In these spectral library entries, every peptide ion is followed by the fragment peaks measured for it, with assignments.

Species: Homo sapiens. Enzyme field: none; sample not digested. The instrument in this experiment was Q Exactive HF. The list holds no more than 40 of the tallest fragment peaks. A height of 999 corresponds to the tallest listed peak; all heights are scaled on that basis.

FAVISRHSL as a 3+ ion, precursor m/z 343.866
72.082=141 <Imm-V>,
83.688=44,
84.045=22,
84.081=35,
86.097=341 <Imm-L/I>,
120.081=999 <Imm-F>,
129.103=52,
130.749=12,
130.759=55,
130.771=23,
132.102=46 <y1>,
143.118=203 <internal-AV-CO>,
168.069=27,
169.086=13,
171.113=66 <internal-AV>,
185.165=104,
191.118=112 <a2>,
205.101=22,
219.113=37 <b2>,
219.135=73 <y2>,
281.138=14,
283.182=26,
291.123=32,
291.161=25 <y5-H2O^2+>,
300.167=25 <y5^2+>,
309.133=57,
316.060=23,
327.144=43,
347.704=31 <y6-H2O^2+>,
386.743=12,
441.761=15 <y8^2+>,
443.286=15,
523.035=13,
527.330=15,
581.314=16 <y5-H2O>,
593.350=13,
599.325=394 <y5>,
694.403=35 <y6-H2O>,
712.410=485 <y6>,
811.477=86 <y7>
Match probability: 99%